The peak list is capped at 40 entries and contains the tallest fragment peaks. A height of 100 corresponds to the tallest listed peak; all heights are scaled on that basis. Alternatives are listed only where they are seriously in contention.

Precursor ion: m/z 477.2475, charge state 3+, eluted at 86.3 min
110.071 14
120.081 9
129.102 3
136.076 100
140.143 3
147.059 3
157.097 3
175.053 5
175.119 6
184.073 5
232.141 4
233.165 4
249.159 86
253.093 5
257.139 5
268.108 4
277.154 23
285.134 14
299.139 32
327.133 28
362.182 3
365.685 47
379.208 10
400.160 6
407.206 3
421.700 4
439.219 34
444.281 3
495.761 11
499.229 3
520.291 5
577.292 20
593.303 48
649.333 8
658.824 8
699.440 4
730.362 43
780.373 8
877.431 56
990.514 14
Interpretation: IYYIFHDVFGR (confidence 99%)
Elemental formula: C71H96N16O16
Calculated monoisotopic mass: 1428.7190 Da
Intensity explained: 91%
Backbone bonds with an ion: 9 of 10
Organism: Phaffia rhodozyma
Observed mass: 1428.721 Da
Stretches of unproven order: D7-V8
What each peak is:
110.071 14 imm(H)
120.081 9 imm(F)
129.102 3 none
136.076 100 imm(Y)
140.143 3 none
147.059 3 none
157.097 3 none
175.053 5 none
175.119 6 y1
184.073 5 none
232.141 4 y2
233.165 4 none
249.159 86 a2
253.093 5 int(HD)
257.139 5 int(FH-28)
268.108 4 none
277.154 23 b2
285.134 14 int(FH)
299.139 32 int(YY-28)
327.133 28 int(YY)
362.182 3 y3-17
365.685 47 y6^2
379.208 10 y3
400.160 6 int(FHD)
407.206 3 none
421.700 4 none
439.219 34 y7^2
444.281 3 none
495.761 11 y8^2
499.229 3 int(FHDV)
520.291 5 none
577.292 20 y9^2
593.303 48 y5
649.333 8 none
658.824 8 y10^2
699.440 4 none
730.362 43 y6
780.373 8 none
877.431 56 y7
990.514 14 y8

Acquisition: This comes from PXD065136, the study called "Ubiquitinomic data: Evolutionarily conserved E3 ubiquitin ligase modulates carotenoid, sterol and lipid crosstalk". The analysed material came from Phaffia rhodozyma. Sample conditions: strain: CBS 6938; genotype: wild type; material: cells; time: 12 h culture; extract: K-ε-GG ubiquitin remnant peptide enrichment. Enzymatic digestion was performed using trypsin. Recorded with HCD fragmentation (instrument: Q Exactive HF-X).